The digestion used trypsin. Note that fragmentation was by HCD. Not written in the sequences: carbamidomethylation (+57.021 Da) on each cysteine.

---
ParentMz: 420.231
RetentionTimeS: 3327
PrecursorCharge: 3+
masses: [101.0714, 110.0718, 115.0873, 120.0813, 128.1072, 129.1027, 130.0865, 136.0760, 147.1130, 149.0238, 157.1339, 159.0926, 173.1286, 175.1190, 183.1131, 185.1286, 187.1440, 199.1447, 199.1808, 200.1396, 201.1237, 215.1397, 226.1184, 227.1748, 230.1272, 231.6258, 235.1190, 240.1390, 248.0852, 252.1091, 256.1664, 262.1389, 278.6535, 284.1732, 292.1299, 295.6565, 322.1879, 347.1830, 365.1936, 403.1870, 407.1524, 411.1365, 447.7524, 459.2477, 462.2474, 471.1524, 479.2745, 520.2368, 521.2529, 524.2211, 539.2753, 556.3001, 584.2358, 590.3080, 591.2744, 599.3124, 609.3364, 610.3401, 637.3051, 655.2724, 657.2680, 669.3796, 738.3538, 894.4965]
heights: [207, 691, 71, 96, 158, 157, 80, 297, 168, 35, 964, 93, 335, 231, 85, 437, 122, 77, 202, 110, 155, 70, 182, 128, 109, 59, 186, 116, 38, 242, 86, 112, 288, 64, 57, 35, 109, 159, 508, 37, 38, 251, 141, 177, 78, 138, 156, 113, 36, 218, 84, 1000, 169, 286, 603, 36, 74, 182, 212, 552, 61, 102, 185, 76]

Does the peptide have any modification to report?
No.

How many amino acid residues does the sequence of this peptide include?
Residues: 10.

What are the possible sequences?
- HNLPQLPHFR (prob. 99%)

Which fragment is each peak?
y1 (175.12), y2 (322.19), y3 (459.25), y3^2+ (230.13), y4 (556.30), y4^2+ (278.65), y5 (669.38), y7 (894.50), y7^2+ (447.75), b2 (252.11), b3 (365.19), b4 (462.25), b4^2+ (231.63), b5 (590.31), b5^2+ (295.66), y4-NH3 (539.28), b3-H2O (347.18), imm. Q (101.07), imm. H (110.07), imm. F (120.08)